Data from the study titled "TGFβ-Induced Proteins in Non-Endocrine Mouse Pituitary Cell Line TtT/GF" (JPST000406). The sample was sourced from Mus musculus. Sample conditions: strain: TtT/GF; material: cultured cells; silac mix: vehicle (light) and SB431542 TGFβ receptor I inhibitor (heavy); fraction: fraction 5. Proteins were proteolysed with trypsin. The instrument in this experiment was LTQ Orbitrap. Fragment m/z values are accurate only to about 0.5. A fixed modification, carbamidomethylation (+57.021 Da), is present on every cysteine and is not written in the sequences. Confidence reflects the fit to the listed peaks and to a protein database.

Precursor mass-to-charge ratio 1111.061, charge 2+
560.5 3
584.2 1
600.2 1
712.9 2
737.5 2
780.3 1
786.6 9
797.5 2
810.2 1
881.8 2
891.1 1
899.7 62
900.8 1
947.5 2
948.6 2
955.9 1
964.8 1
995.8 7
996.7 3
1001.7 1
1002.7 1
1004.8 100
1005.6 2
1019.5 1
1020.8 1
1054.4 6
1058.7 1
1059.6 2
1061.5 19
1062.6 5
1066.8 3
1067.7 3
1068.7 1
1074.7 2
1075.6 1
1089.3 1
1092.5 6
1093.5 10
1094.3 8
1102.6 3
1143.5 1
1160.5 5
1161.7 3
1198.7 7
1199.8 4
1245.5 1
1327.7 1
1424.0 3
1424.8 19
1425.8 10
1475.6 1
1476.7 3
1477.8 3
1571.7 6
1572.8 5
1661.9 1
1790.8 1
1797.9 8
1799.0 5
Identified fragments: {"560.5": "y4", "786.6": "y12++", "797.5": "b7", "899.7": "y14++", "1004.8": "y16++", "1061.5": "y8", "1062.6": "y8 M+1", "1160.5": "b10", "1161.7": "b10 M+1", "1198.7": "y9", "1199.8": "y9 M+1", "1424.8": "y11", "1425.8": "y11 M+1", "1571.7": "y12", "1572.8": "y12 M+1", "1797.9": "y14", "1799.0": "y14 M+1"}
Match: NVPLPEFPEHPFQEEHLR[Label:13C(6)], 99%
Formula: C96[13C]6H147N27O29 | Matched intensity: 74% | From protein: Insulin-degrading enzyme (Ide, Q9JHR7) | Residues: 282-299 | Observed mass: 2220.107 Da | Order not fixed by the main ion series: N1-V2, P3-L4, P5-E6, P8-E9, P11-E14, E15-R18